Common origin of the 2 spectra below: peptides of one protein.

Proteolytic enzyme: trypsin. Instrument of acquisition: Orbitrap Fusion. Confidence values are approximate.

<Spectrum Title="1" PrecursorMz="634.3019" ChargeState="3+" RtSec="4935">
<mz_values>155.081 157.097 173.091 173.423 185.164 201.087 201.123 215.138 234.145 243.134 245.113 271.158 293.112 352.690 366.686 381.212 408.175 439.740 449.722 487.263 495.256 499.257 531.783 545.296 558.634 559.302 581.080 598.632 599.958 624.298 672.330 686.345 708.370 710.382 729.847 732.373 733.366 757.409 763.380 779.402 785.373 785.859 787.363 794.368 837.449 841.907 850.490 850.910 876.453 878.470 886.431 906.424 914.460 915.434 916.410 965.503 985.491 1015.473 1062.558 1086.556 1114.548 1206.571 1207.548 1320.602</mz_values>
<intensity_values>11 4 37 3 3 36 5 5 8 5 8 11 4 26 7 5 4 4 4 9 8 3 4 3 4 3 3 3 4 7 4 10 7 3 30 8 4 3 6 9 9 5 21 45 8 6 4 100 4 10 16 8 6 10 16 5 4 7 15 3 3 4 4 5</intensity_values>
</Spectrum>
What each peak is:
y2 +SK: 234.145
y3 +F: 381.212
y4 +N: 495.256
y5 +E: 624.298
y6 +Y: 787.363
y7 +E: 916.410
y8 +V: 1015.473
y12²⁺: 729.847
y13²⁺ +E: 794.368
y14²⁺ +L: 850.910
y15²⁺ +E: 915.434
b2 +AE: 201.087
b6: 686.345
b8 +AE: 886.431
b9 +V: 985.491
b10 +E: 1114.548
y13-NH3²⁺: 785.859
y14-H2O²⁺: 841.907
y15-H2O²⁺: 906.424
a2: 173.091
int EL-CO: 215.138
int EL: 243.134
int EY: 293.112
Best match: AELESRAEVEYENFSK (0.99)

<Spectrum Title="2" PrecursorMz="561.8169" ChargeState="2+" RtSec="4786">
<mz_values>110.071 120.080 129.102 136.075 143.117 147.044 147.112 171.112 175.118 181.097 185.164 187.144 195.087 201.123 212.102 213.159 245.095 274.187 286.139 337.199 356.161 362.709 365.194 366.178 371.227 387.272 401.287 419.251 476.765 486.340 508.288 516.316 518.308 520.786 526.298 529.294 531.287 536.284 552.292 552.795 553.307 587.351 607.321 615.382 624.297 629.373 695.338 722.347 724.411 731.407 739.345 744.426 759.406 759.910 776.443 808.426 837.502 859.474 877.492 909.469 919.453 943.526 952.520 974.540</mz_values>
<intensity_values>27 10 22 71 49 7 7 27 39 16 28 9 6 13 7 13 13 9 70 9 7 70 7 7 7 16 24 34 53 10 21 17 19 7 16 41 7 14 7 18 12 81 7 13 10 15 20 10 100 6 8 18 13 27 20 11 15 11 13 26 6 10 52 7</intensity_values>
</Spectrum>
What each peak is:
y1 +R: 175.118
y3 +LL: 401.287
y4 +D: 516.316
y5 +A: 587.351
y6 +H: 724.411
y6²⁺: 362.709
y7 +L: 837.502
y7²⁺: 419.251
y8 +D: 952.520
y8²⁺: 476.765
y9²⁺ +V: 526.298
b2 +AV: 171.112
b3 +D: 286.139
b5 +LH: 536.284
b6 +A: 607.321
b7 +D: 722.347
a2: 143.117
a5: 508.288
prec-NH3²⁺: 553.307
int DLH: 366.178
immonium H: 110.071
Best match: AVDLHADLLR (0.99)

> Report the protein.
Glutamine synthetase III (WMQ36_03220, A0ABV1D2E9, Enterocloster hominis).

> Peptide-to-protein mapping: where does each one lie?
AVDLHADLLR (363-372), AELESRAEVEYENFSK (562-577).

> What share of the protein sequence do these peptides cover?
26 of 704 residues (4%).